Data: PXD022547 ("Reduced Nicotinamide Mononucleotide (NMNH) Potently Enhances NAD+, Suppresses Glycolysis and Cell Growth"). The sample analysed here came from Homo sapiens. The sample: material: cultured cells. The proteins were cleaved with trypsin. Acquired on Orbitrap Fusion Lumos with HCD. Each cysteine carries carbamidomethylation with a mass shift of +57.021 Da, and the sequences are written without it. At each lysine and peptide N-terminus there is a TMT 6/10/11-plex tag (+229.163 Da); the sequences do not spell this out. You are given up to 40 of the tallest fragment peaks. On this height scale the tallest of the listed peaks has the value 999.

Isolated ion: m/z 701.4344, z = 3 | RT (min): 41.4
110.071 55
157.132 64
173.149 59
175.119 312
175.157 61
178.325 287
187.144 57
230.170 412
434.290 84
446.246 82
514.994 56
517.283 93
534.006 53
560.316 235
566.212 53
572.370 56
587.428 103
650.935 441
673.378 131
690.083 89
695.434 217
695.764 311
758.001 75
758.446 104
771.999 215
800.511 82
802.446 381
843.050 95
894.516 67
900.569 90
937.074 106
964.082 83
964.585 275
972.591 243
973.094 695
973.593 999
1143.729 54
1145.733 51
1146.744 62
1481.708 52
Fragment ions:
175.119	y1 +R
560.316	y5
802.446	y7 +LE
758.446	y11 2+
587.428	b1 +K
650.935	b5 2+
771.999	b7 2+ +LE
800.511	b8 2+ +G
900.569	b10 2+ +LS
964.585	b11 2+ +Q
695.434	precursor-H2O 3+
695.764	precursor-NH3 3+
230.170	tag ion
Leading candidate: KLQKDLEGLSQR (confidence 99%)
Mods: only the fixed ones
Molecular formula: C84[13C]12H167N22[15N]3O26
Share of listed intensity explained: 45%
Bond coverage: 6 of 11
Protein's organism: Homo sapiens
Measured neutral mass: 2101.281 Da
Order not shown by the fragments: L2-D5, L6-E7, L9-S10